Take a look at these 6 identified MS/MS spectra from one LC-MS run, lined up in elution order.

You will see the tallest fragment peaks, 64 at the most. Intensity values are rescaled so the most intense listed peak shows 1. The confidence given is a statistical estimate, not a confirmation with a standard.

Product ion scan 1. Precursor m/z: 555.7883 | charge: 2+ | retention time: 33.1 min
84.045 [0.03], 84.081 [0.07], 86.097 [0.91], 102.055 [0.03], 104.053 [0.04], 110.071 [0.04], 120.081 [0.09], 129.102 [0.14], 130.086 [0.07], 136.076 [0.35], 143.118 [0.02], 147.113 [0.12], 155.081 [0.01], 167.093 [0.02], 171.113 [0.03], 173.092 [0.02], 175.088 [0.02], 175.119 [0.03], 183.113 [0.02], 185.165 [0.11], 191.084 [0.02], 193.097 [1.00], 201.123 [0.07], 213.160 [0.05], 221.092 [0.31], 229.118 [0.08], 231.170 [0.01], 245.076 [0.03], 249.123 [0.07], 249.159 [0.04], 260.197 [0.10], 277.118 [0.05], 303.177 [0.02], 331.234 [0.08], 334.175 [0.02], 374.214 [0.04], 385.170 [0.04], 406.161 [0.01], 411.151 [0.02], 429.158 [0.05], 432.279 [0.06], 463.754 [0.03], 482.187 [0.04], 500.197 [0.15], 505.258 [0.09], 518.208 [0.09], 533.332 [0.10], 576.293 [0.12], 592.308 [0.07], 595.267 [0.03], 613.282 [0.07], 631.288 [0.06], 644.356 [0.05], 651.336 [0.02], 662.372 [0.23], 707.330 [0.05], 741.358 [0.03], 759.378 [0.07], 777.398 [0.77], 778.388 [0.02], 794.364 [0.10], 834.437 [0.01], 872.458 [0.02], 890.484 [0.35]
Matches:
  GYIDETTAIK | 0.99
Fragment assignments:
147.113	y1
260.197	y2
331.234	y3
432.279	y4
533.332	y5
662.372	y6
777.398	y7
890.484	y8
221.092	b2
334.175	b3
129.102	y1-H2O
130.086	y1-NH3
644.356	y6-H2O
193.097	a2
155.081	internal-TA-H2O
173.092	internal-TA
201.123	internal-ID-CO
229.118	internal-ID
245.076	internal-DE
84.045	Imm-E-H2O
84.081	Imm-K-NH3
86.097	Imm-L/I
102.055	Imm-E
136.076	Imm-Y
Likely interfering peptide: AKDGAGSATLSMAMAGAR [z=3] - y1 175.119, y3 303.177, y4 374.214, y5 505.258, y6 576.293, y7 707.330, y8 794.364

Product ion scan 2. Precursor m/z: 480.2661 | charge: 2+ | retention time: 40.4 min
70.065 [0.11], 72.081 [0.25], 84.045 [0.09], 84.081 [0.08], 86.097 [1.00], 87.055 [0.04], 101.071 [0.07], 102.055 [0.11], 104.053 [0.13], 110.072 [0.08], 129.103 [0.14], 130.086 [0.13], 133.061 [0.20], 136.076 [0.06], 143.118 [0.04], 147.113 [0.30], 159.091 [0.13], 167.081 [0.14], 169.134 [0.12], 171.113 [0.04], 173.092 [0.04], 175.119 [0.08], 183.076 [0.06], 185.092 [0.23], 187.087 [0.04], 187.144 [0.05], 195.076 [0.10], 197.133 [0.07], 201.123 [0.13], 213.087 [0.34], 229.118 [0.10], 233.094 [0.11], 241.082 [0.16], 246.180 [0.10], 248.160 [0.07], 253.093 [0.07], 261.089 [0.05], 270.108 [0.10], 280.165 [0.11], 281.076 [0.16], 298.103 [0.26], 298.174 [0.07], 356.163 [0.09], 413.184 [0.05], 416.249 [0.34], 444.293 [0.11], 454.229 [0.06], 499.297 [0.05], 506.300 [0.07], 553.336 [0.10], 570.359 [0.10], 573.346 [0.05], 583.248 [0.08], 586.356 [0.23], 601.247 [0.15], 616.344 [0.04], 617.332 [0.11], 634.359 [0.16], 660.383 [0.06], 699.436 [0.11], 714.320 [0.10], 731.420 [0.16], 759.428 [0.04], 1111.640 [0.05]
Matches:
  EMLGLPATK | 0.99
Fragment assignments:
147.113	y1
248.160	y2
416.249	y4
586.356	y6
699.436	y7
261.089	b2
129.103	y1-H2O
130.086	y1-NH3
356.163	b3-H2O
413.184	b4-H2O
102.055	a1
233.094	a2
70.065	Imm-P
84.045	Imm-E-H2O
84.081	Imm-K-NH3
86.097	Imm-L/I
104.053	Imm-M

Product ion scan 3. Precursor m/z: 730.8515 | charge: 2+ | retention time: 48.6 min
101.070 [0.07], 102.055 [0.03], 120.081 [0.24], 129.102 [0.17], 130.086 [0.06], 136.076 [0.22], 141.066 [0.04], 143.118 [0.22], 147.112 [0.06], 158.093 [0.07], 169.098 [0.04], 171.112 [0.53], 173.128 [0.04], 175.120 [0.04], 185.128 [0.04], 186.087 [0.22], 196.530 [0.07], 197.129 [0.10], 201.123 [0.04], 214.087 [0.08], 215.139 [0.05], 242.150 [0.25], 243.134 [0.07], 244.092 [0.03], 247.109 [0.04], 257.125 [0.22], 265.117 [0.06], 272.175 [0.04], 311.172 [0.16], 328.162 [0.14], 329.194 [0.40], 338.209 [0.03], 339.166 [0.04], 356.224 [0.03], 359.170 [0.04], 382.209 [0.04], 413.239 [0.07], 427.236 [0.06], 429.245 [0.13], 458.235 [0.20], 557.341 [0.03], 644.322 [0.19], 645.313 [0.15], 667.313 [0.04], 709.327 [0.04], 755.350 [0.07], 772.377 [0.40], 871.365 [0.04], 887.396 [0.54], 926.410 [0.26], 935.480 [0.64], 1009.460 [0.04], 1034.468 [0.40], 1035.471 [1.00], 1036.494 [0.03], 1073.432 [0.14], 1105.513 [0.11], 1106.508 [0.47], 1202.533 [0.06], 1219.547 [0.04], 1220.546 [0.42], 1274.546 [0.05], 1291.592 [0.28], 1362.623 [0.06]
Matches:
  VAANAFDQWEGPR | 0.99
Fragment assignments:
175.120	y1
272.175	y2
329.194	y3
458.235	y4
644.322	y5
772.377	y6
887.396	y7
1034.468	y8
1105.513	y9
1219.547	y10
171.112	b2
242.150	b3
427.236	b5
158.093	y1-NH3
755.350	y6-NH3
1202.533	y10-NH3
339.166	b4-NH3
143.118	a2
257.125	internal-AAN
328.162	internal-AANA
101.070	Imm-Q
102.055	Imm-E
120.081	Imm-F

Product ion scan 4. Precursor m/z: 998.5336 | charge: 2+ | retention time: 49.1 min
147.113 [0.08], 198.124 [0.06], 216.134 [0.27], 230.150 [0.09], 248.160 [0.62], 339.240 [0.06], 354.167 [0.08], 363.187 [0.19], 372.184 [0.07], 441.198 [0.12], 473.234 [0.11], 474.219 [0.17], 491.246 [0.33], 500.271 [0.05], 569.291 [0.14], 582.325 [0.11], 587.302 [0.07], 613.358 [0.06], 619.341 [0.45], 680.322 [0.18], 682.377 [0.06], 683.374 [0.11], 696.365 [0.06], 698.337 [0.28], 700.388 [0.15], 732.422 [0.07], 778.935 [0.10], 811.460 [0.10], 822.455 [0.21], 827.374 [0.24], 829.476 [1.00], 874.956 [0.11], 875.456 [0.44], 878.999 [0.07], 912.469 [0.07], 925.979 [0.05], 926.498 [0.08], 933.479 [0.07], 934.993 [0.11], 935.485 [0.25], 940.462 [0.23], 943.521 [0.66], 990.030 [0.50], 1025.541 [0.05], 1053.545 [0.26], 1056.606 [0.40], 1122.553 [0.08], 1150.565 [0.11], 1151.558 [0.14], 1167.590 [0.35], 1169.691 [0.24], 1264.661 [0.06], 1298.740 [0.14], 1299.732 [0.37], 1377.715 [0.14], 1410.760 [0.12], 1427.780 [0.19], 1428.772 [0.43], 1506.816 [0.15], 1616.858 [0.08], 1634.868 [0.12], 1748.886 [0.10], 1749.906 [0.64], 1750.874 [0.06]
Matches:
  [-17.0265]-QEISKEELLNPIKQDTK | 0.99
Fragment assignments:
147.113	y1
248.160	y2
363.187	y3
491.246	y4
619.341	y5
732.422	y6
829.476	y7
943.521	y8
1056.606	y9
1169.691	y10
1298.740	y11
1427.780	y12
354.167	b3
441.198	b4
569.291	b5
698.337	b6
827.374	b7
940.462	b8
1053.545	b9
1167.590	b10
1377.715	b12
874.956	b15++
230.150	y2-H2O
473.234	y4-H2O
474.219	y4-NH3
811.460	y7-H2O
926.498	y8-NH3
1410.760	y12-NH3
680.322	b6-H2O
1150.565	b10-NH3
1616.858	b14-NH3
912.469	a8
990.030	parent-NH3++
198.124	internal-SK-H2O
216.134	internal-SK
339.240	internal-PIK
500.271	internal-KEEL
582.325	internal-PIKQD
683.374	internal-PIKQDT

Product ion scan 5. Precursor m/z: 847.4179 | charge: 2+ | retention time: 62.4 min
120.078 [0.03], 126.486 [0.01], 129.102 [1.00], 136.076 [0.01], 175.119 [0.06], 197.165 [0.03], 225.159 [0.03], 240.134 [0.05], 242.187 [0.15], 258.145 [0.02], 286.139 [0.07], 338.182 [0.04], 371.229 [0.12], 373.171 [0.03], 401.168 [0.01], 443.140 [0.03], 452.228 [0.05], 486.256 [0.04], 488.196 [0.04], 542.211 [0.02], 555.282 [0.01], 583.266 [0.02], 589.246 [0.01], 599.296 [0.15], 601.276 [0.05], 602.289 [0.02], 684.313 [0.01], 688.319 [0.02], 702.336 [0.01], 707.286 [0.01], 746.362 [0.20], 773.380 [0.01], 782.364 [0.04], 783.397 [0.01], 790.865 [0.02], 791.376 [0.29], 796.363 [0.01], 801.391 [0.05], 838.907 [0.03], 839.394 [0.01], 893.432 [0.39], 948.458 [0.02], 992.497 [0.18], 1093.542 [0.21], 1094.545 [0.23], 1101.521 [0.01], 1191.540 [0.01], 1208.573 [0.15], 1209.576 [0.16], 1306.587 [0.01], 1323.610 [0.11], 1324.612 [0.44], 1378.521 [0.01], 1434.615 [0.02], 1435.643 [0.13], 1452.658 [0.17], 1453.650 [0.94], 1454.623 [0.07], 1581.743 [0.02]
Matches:
  IKEDDTVFFFNYR | 0.99
Fragment assignments:
175.119	y1
338.182	y2
452.228	y3
599.296	y4
746.362	y5
893.432	y6
992.497	y7
1093.542	y8
1208.573	y9
1323.610	y10
1452.658	y11
790.865	y12++
242.187	b2
371.229	b3
486.256	b4
601.276	b5
702.336	b6
801.391	b7
948.458	b8
1191.540	y9-NH3
1306.587	y10-NH3
1434.615	y11-H2O
1435.643	y11-NH3
782.364	y12-NH3++
225.159	b2-NH3
583.266	b5-H2O
684.313	b6-H2O
783.397	b7-H2O
838.907	parent-NH3++
240.134	internal-KE-H2O
258.145	internal-KE
373.171	internal-KED
488.196	internal-KEDD
120.078	Imm-F
136.076	Imm-Y
1094.545	y8 isotope
1209.576	y9 isotope

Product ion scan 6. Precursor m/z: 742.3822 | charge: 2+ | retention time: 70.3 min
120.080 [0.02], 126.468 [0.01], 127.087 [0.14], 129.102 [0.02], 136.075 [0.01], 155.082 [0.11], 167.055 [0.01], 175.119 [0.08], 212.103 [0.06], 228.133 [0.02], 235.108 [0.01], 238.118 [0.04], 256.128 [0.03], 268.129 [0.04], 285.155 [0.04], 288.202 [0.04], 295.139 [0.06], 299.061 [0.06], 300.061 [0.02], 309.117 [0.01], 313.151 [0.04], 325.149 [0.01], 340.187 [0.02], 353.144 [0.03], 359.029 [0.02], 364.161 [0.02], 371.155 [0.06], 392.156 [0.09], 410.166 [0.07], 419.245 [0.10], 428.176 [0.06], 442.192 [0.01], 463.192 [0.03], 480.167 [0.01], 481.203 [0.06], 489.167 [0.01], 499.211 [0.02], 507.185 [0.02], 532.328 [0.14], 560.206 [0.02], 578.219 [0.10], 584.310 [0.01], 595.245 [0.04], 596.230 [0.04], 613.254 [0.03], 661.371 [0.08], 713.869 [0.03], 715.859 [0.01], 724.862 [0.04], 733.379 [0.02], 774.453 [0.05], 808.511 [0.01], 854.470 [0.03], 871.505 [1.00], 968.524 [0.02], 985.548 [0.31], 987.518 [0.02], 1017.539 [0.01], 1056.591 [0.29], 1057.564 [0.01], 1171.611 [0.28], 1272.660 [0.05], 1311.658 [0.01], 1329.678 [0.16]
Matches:
  GPGTDANPLEIMIR | 0.99
Fragment assignments:
175.119	y1
288.202	y2
419.245	y3
532.328	y4
661.371	y5
774.453	y6
871.505	y7
985.548	y8
1056.591	y9
1171.611	y10
1272.660	y11
1329.678	y12
713.869	y13++
155.082	b2
212.103	b3
313.151	b4
428.176	b5
499.211	b6
613.254	b7
854.470	y7-NH3
968.524	y8-NH3
1311.658	y12-H2O
295.139	b4-H2O
410.166	b5-H2O
481.203	b6-H2O
595.245	b7-H2O
596.230	b7-NH3
127.087	a2
285.155	a4
733.379	parent-H2O++
238.118	internal-PGT-H2O
256.128	internal-PGT
340.187	internal-PLE
371.155	internal-PGTD
442.192	internal-PGTDA
584.310	internal-PLEIM

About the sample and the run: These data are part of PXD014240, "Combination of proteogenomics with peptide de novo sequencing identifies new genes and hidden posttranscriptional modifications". Source species: Sordaria macrospora. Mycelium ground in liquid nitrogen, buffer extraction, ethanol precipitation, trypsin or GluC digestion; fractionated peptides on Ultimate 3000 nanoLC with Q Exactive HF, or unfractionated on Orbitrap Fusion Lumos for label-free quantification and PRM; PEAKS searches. Sample details: strain: R19027 (wild type); genotype: wild type; genome: PRJNA391581; material: mycelium; time: 7 days; medium: BMM liquid medium; method: trypsin digestion, pH 8. The peptides come from proteins digested with trypsin.